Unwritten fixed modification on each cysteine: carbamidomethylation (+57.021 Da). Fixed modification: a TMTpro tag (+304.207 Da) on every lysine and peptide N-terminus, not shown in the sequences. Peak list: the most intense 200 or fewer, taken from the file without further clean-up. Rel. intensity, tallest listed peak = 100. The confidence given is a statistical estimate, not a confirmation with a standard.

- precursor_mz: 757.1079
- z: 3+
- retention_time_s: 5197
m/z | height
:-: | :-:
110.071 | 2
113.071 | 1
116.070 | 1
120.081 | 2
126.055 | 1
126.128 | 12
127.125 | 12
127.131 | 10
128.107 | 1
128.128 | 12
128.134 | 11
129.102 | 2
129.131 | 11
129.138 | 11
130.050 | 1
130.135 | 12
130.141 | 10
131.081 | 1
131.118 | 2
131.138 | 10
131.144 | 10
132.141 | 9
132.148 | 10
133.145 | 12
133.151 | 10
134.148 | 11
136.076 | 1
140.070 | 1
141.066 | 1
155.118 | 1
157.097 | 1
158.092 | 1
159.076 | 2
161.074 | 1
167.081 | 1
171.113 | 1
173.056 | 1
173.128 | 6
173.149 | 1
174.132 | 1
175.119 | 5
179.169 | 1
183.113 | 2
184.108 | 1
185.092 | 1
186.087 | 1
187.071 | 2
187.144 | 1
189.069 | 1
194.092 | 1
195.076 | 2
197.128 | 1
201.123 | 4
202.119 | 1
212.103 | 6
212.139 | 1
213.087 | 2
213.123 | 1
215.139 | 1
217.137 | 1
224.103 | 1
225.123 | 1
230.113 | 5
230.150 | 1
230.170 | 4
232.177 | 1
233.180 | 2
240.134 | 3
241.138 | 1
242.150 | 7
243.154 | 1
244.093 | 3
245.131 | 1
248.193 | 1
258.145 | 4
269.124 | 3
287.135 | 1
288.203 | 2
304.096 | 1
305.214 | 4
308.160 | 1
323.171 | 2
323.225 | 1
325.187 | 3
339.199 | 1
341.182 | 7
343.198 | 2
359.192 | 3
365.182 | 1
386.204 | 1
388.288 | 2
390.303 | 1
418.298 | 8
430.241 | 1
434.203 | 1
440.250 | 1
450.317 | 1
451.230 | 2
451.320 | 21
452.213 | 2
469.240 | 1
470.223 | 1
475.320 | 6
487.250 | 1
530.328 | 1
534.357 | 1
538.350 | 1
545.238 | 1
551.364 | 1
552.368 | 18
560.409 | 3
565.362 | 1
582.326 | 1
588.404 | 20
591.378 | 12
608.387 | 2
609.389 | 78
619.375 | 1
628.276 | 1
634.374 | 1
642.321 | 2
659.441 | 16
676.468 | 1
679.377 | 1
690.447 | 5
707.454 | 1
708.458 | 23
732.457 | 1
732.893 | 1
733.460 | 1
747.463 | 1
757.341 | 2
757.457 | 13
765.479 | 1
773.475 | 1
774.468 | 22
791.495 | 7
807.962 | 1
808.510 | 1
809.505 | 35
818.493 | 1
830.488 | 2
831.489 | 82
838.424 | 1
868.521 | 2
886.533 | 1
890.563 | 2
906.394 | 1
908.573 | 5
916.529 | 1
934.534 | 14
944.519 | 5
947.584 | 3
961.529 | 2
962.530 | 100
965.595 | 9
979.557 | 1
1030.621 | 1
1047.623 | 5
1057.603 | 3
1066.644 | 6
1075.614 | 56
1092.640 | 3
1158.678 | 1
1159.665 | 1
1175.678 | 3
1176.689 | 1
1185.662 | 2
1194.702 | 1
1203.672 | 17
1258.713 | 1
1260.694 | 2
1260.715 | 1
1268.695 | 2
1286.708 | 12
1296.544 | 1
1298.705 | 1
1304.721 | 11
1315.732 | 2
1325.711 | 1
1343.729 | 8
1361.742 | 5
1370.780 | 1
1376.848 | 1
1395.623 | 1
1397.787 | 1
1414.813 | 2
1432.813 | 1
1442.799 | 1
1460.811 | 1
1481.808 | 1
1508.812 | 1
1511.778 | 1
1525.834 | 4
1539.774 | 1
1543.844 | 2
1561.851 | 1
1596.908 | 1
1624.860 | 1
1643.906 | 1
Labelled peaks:
* 962.530 = b7
* 831.489 = b6
* 609.389 = y3
* 1075.614 = b8
* 809.505 = y5
* 708.458 = y4
* 774.468 = b5
* 451.320 = y1
* 588.404 = b3
* 552.368 = y2
* 1203.672 = b9
* 659.441 = b4
* 934.534 = a7
* 1286.708 = b10-H2O
* 591.378 = y3-H2O
* 128.128 = tag reporter
* 126.128 = tag reporter
* 130.135 = tag reporter
* 133.145 = tag reporter
* 127.125 = tag reporter
* 1304.721 = b10
* 129.138 = tag reporter
* 134.148 = tag reporter
* 129.131 = tag reporter
* 128.134 = tag reporter
* 131.138 = tag reporter
* 130.141 = tag reporter
* 131.144 = tag reporter
* 127.131 = tag reporter
* 133.151 = tag reporter
* 132.148 = tag reporter
* 132.141 = tag reporter
* 965.595 = y7
* 1343.729 = b11-H2O
* 418.298 = b1
* 242.150 = internal-LQ
* 791.495 = y5-H2O
* 475.320 = b2
* 1066.644 = y8
* 212.103 = internal-QT-H2O
* 173.128 = internal-VT-CO
* 1047.623 = a8
* 944.519 = b7-H2O
* 1361.742 = b11
* 690.447 = y4-H2O
* 908.573 = y6
* 230.113 = internal-QT
* 258.145 = internal-TGV
* 201.123 = internal-VT
* 305.214 = tag ion
* 1175.678 = a9
* 244.093 = internal-ADG
* 240.134 = internal-TGV-H2O
* 325.187 = internal-LQT-H2O
* 1057.603 = b8-H2O
* 269.124 = internal-QTG-H2O
* 560.409 = a3
* 947.584 = y7-H2O
* 359.192 = internal-TGVT
* 159.076 = internal-TG
* 129.102 = internal-GV-CO
* 1185.662 = b9-H2O
* 187.071 = internal-AD
* 343.198 = internal-LQT
* 183.113 = internal-VT-H2O
* 1543.844 = b13-H2O
* 890.563 = y6-H2O
* 1460.811 = b12
* 534.357 = y2-H2O
* 287.135 = internal-QTG
* 304.096 = internal-DGM
* 1194.702 = y9
* 1442.799 = b12-H2O
* 390.303 = a1
* 202.119 = internal-QT-CO
* 386.204 = internal-QTGV
* 1561.851 = b13
* 157.097 = internal-GV
* 243.154 = internal-LQ isotope
* 173.056 = internal-DG
* 217.137 = internal-ML-CO
* 1176.689 = a9 isotope
* 131.081 = internal-TG-CO
* 141.066 = internal-TG-H2O
* 245.131 = internal-ML
* 161.074 = internal-GM-CO
* 174.132 = internal-VT-CO isotope
* 171.113 = internal-GI
* 241.138 = internal-TGV-H2O isotope
* 1432.813 = a12
* 189.069 = internal-GM
* 1643.906 = b14-NH3
Putative peptide: LGIADGMLQTGVTVGTK
Confidence: secure
Competing matches: none close
Formula: C87[13C]14H175N21[15N]4O30S
Calculated mass: 2268.3008 Da
Explained intensity: 87%
Measured neutral mass: 2268.302 Da

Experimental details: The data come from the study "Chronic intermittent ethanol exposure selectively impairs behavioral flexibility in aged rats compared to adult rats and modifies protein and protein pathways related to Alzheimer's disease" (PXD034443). The biological source of the sample is Rattus norvegicus. Sample conditions: material: hippocampus; time: young adult (8 weeks old at start); tmt mix: ethanol gavage and water gavage rats; fraction: 14. Enzyme used for proteolysis: trypsin. Tandem mass spectra were obtained on Q Exactive HF.